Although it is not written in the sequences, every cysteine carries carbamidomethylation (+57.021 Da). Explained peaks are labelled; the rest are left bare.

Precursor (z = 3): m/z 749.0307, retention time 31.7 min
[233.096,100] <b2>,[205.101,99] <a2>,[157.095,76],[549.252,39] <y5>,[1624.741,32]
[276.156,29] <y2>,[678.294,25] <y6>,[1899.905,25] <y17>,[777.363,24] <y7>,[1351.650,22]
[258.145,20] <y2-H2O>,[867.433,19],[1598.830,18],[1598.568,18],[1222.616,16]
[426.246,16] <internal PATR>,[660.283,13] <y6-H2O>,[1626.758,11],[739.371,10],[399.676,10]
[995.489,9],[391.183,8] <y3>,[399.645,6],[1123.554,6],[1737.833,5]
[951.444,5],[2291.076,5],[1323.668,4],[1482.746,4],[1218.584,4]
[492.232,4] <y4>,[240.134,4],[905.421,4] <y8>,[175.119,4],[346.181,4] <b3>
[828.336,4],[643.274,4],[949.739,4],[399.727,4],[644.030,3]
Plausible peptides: {"TMLPATRPSEQQQVEGTDEK": "fairly confident, 90%"}
PTMs: none
Monoisotopic mass: 2244.0692 Da
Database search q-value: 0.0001

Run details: Sample origin: Schistosoma mansoni. Sample details: material: esophageal fragment; time: adult, 45 days after mouse infection. Proteins were cut into peptides with trypsin.